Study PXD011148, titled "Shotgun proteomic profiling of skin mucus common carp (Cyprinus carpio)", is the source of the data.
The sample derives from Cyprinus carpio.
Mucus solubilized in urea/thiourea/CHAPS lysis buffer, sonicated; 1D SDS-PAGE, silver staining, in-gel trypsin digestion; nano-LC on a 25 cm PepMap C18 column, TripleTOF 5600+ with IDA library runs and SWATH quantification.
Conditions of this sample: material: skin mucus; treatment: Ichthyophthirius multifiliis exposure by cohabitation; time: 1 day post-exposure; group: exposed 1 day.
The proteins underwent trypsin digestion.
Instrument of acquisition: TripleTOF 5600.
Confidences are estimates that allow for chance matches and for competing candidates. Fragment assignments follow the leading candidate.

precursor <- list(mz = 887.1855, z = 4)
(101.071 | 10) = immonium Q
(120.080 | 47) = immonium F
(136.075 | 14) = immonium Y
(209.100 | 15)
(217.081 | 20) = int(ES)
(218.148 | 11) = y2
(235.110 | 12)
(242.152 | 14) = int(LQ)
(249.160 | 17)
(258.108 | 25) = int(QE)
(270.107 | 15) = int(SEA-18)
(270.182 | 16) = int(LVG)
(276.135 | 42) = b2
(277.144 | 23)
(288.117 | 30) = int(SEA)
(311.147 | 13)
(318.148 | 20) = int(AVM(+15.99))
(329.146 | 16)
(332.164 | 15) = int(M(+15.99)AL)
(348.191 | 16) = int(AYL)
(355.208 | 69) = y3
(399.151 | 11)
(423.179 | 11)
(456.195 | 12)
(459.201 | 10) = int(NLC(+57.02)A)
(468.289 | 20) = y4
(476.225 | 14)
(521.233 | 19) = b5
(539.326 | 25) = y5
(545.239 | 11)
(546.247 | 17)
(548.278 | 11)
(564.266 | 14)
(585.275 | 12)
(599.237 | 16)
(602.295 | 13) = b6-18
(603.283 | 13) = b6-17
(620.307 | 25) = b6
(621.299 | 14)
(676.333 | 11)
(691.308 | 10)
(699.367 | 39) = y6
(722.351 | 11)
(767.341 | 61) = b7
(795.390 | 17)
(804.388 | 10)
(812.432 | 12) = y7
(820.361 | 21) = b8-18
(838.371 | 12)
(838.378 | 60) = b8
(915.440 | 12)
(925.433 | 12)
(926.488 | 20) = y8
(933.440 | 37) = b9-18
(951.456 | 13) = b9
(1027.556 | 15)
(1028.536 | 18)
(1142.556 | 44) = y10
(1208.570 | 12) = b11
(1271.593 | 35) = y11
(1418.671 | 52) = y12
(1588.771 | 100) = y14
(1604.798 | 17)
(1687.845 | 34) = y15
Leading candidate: FQSSAVM(+15.99)ALQESSEAYLVGLFEDTNLC(+57.02)AIHAK (probable)
PTMs: oxidation on M7 and carbamidomethylation on C27
Molecular formula: C155H241N39O52S2
Calculated mass: 3544.6854 Da
Precursor error: +7.7 ppm
Bonds covered: 19 of 31
Neutral mass: 3544.713 Da
Order not fixed by the main ion series: F1-Q2, S3-A5, Q10-E11, S12-L17, G19-L20, D23-T24, A31-K32